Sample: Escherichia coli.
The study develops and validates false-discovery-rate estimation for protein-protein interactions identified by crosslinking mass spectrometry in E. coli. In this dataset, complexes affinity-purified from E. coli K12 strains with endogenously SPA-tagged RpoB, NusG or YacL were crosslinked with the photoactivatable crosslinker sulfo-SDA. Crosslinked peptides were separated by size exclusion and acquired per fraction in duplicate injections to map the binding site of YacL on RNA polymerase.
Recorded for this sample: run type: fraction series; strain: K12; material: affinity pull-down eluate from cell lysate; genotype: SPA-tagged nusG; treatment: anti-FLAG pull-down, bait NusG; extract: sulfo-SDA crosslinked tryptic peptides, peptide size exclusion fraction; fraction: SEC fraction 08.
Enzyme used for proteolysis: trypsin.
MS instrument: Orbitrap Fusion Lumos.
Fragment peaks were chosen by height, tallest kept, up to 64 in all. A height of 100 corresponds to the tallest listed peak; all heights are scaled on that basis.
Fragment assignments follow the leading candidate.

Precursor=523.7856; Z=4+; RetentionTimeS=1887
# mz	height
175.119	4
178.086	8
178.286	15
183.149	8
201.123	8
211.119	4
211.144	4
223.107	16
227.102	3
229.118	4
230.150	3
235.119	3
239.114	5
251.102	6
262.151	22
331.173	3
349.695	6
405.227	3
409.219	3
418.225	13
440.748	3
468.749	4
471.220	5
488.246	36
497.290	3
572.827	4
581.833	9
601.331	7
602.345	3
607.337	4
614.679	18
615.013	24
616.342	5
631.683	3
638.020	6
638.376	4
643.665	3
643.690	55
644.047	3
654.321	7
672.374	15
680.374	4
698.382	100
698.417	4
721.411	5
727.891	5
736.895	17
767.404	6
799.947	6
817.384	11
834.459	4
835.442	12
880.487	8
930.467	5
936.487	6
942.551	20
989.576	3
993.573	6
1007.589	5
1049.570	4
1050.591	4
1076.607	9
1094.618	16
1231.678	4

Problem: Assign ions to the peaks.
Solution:
175.119 → y1 +R
262.151 → y2 +S
488.246 → y4 +PE
601.331 → y5 +L
698.382 → y6 +P
349.695 → y6^2+
835.442 → y7 +H
418.225 → y7^2+
936.487 → y8 +T
468.749 → y8^2+
1049.570 → y9 +L
581.833 → y10^2+ +L
638.376 → y11^2+ +I
799.947 → y14^2+ +PPE
614.679 → y16^3+ +SR
643.690 → y17^3+ +S
251.102 → b2 +YS
817.384 → b7
930.467 → b8 +I
471.220 → y4-NH3
680.374 → y6-H2O
409.219 → y7-H2O^2+
572.827 → y10-H2O^2+
223.107 → a2
183.149 → internal PL-CO
211.119 → internal TH-CO
211.144 → internal PL
227.102 → internal PE
235.119 → internal HP
239.114 → internal TH
331.173 → internal SSR
615.013 → y16^3+ M+1

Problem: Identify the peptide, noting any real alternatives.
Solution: YSSRPPEILLTHPLPESR [99%]

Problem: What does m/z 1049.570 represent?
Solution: That's y9 at m/z 1049.570, in other words the last 9 residues (LTHPLPESR), charge 1+.